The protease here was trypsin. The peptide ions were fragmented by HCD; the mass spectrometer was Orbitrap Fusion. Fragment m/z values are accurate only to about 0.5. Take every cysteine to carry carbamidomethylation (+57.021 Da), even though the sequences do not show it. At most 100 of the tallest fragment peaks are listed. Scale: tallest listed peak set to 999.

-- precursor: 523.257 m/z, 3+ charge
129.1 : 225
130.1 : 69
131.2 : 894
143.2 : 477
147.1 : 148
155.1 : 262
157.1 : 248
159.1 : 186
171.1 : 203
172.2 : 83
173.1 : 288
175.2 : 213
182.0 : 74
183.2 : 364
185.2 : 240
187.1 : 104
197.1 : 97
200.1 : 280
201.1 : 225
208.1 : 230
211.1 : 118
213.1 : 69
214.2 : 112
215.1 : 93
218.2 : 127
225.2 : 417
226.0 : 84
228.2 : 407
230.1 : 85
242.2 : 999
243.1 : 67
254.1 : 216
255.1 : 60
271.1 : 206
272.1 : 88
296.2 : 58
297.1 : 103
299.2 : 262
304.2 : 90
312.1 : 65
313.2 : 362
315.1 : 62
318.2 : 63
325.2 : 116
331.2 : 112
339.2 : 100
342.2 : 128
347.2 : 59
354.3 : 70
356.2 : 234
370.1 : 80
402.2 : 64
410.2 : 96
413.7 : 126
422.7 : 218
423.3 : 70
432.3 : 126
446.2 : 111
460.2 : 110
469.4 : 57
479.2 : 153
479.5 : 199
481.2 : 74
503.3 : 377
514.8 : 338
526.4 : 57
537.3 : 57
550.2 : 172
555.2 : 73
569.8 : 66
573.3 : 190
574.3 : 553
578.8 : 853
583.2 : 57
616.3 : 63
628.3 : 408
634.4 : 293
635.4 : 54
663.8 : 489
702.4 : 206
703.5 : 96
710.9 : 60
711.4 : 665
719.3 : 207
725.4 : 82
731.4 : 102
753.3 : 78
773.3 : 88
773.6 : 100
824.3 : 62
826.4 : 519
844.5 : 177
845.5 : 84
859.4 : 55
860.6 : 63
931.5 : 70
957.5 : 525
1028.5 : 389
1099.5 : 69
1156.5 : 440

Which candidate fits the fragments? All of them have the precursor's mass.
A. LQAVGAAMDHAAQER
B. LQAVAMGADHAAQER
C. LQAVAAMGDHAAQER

The peptide is LQAVGAAMDHAAQER (A).

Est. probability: 99%
Matched peaks: {"y(1)": 175.2, "y(2)": 304.2, "y(3)": 432.3, "y(4)": 503.3, "y(5)": 574.3, "y(6)": 711.4, "y(6)^2": 356.2, "y(7)": 826.4, "y(7)^2": 413.7, "y(8)": 957.5, "y(8)^2": 479.5, "y(9)": 1028.5, "y(9)^2": 514.8, "y(10)": 1099.5, "y(10)^2": 550.2, "y(11)": 1156.5, "y(11)^2": 578.8, "y(12)^2": 628.3, "y(13)^2": 663.8, "b(2)": 242.2, "b(3)": 313.2, "b(5)": 469.4, "y(11)-H2O^2": 569.8, "b(2)-NH3": 225.2, "b(3)-NH3": 296.2, "a(2)": 214.2, "y(1)-H2O or b(3)^2": 157.1}